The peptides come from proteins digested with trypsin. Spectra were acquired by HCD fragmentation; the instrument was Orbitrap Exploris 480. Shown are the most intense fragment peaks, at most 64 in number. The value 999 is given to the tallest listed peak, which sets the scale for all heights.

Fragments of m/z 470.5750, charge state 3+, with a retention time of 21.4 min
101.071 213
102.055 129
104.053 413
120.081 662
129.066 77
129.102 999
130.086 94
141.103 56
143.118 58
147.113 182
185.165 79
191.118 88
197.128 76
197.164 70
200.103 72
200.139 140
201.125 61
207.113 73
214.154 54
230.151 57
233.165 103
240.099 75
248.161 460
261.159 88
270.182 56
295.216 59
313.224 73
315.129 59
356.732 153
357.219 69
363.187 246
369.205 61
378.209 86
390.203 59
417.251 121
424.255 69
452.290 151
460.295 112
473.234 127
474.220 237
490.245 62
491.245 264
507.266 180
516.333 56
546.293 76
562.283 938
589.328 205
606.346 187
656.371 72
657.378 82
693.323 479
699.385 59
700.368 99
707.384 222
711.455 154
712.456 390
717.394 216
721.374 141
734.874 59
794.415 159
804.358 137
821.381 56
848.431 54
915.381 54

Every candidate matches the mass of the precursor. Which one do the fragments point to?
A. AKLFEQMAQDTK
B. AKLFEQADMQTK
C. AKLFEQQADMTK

Best fit: A
Count of matched b and y ions: 12 for A, 10 for B and 9 for C.

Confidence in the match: 0.99
Peak annotations: 101.071 -> imm. Q, 102.055 -> imm. E, 104.053 -> imm. M, 120.081 -> imm. F, 129.102 -> y1-H2O, 130.086 -> y1-NH3, 147.113 -> y1, 200.103 -> int(AQ), 200.139 -> b2, 230.151 -> y2-H2O, 233.165 -> int(LF-CO), 248.161 -> y2, 261.159 -> int(LF), 295.216 -> b3-H2O, 313.224 -> b3, 315.129 -> int(AQD), 363.187 -> y3, 390.203 -> int(LFE), 460.295 -> b4, 473.234 -> y4-H2O, 474.220 -> y4-NH3, 491.245 -> y4, 562.283 -> y5, 693.323 -> y6, 699.385 -> b6-H2O, 700.368 -> b6-NH3, 717.394 -> b6, 804.358 -> y7-NH3, 821.381 -> y7, 848.431 -> b7